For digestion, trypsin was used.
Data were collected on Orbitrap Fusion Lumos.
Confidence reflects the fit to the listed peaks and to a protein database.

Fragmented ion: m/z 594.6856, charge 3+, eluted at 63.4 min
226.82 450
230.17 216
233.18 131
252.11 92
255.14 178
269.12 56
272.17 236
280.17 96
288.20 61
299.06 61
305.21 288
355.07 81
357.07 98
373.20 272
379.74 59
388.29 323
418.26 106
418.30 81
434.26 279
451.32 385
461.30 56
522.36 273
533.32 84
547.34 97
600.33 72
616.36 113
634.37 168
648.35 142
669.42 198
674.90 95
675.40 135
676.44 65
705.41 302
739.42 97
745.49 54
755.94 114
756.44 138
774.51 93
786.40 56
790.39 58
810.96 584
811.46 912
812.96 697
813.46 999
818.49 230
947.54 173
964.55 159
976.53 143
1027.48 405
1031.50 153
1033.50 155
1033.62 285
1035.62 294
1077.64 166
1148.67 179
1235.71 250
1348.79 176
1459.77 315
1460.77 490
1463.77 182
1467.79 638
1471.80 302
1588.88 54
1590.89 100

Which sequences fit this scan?
  [+304.2071]-ELSALEMK[+304.2071]PR - near certain, 99%

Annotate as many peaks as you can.
- b4, 705.41
- cleaved tag, 305.21
- b1, 434.26
- y8, 1235.71
- y2, 272.17
- b5, 818.49
- y7, 1148.67
- y2-NH3, 255.14
- y9, 1348.79
- b6, 947.54
- b3, 634.37
- y6, 1077.64
- y5, 964.55
- b8++ isotope, 756.44
- y9++ isotope, 675.40
- b8++, 755.94
- b3-H2O, 616.36
- y4++, 418.26
- b2, 547.34
- y9++, 674.90

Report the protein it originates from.
Putative DNA alkylation repair enzyme (Bd1342, Q6MNB7), residues 47 to 56.